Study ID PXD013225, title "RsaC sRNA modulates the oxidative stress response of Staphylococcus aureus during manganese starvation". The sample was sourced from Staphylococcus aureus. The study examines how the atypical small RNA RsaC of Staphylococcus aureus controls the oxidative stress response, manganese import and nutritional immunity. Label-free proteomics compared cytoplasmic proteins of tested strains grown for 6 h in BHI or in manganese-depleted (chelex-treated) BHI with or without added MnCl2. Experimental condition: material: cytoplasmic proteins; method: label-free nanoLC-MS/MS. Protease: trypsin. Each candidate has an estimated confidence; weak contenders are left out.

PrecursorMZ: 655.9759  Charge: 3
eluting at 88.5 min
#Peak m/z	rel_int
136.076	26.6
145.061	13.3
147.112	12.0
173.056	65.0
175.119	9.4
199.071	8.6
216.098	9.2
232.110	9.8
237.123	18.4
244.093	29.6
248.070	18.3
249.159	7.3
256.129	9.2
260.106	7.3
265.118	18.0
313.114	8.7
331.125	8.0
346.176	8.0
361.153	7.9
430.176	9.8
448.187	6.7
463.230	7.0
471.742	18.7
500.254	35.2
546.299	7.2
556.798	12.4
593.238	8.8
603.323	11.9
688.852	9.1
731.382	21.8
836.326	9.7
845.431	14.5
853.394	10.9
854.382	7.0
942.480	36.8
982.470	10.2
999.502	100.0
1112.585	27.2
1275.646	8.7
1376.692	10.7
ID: DGASC(cam)VTYIGPNGAGHYVK
Confidence: near certain
Formula: C85H128N24O28S
Calculated mass: 1964.9051 Da
Error: +0.4 ppm
Matched intensity: 90%
Cleavages seen: 13 of 18
From protein: 6-phosphogluconate dehydrogenase, decarboxylating (gnd, Q931R3)
Protein positions: 164-182
What each peak is:
- y10, 999.50
- b2, 173.06
- y9, 942.48
- y10 2+, 500.25
- b3, 244.09
- y11, 1112.59
- Y immonium, 136.08
- y7, 731.38
- y9 2+, 471.74
- int(TY-CO), 237.12
- int(SC(cam)), 248.07
- int(TY), 265.12
- y8, 845.43
- a2, 145.06
- y11 2+, 556.80
- y1, 147.11
- y5, 603.32
- y16-NH3 2+, 853.39
- y13, 1376.69
- y10-NH3, 982.47
- int(C(cam)V-CO), 232.11
- b8-H2O, 836.33
- a3, 216.10
- y13 2+, 688.85
- y12, 1275.65
- b4-H2O, 313.11
- b4, 331.13
- int(C(cam)VT), 361.15
- int(C(cam)V), 260.11
- y4, 546.30
- y9-NH3 2+, 463.23
- int(SC(cam)VT), 448.19